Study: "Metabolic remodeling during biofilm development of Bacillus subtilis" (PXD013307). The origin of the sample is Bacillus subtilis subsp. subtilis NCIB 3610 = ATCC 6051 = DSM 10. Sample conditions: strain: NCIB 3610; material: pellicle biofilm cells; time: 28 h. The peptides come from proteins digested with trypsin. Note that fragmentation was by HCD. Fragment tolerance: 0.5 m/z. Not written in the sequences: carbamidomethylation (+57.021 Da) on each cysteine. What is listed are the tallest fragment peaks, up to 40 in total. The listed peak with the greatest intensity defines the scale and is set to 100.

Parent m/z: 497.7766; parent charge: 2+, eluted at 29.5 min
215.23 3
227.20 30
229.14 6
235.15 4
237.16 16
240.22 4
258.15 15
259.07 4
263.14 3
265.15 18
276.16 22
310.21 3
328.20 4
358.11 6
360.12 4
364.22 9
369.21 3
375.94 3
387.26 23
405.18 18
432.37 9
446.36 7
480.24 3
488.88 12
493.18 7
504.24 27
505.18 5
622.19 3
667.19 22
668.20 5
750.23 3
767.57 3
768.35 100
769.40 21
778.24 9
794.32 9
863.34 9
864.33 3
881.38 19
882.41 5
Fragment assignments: 276.16 -> y2, 405.18 -> y3, 504.24 -> y4, 667.19 -> y5, 768.35 -> y6, 881.38 -> y7, 227.20 -> b2, 328.20 -> b3, 258.15 -> y2-18, 387.26 -> y3-18, 863.34 -> y7-18, 432.37 -> y7-18^2+, 310.21 -> b3-18, 488.88 -> precursor-18^2+, 505.18 -> y4 M+1, 668.20 -> y5 M+1, 769.40 -> y6 M+1, 882.41 -> y7 M+1
Candidates:
1. LLTYVEEK - 0.99
Modified residues: none
Elemental formula: C46H75N9O15
Calculated monoisotopic mass: 993.5383 Da
Mass error: +0.4 ppm
Protein: S-alkylcysteine N-acetyltransferase (snaA, O34350)
Position in protein: 103-110
Species: Bacillus subtilis
Order not fixed by the main ion series: E7-K8